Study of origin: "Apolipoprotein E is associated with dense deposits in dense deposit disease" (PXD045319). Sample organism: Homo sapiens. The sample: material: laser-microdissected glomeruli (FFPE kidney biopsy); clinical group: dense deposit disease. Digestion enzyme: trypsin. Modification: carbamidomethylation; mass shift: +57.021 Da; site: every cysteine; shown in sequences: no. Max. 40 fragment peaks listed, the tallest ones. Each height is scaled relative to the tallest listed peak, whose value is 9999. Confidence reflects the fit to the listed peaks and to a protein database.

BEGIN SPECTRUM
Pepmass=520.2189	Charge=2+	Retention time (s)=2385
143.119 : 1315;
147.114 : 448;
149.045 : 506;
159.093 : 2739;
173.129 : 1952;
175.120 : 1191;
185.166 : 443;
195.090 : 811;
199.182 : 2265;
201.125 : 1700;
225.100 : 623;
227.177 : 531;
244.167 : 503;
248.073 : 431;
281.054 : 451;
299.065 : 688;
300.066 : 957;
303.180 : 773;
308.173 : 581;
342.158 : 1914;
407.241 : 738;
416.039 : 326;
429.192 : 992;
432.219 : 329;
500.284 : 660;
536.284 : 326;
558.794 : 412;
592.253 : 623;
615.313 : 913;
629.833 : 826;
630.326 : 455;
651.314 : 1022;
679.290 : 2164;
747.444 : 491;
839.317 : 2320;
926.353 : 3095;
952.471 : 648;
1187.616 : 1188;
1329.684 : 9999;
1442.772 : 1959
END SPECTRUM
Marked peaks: 159.09 -> imm. W, 173.13 -> a2, 201.13 -> b2, 342.16 -> y2, 429.19 -> y3, 592.25 -> y4, 679.29 -> y5, 839.32 -> y6, 926.35 -> y7
Peptide matches: {"LSCSYSHW": "near certain, 99%"}
Mods: only the fixed ones
Molecular formula: C46H62N12O14S
Precursor error: +0.3 ppm
From protein: C4b-binding protein alpha chain (C4BPA, P04003)
Position in protein: 466-473
Residues whose order the peaks leave open: H7-W8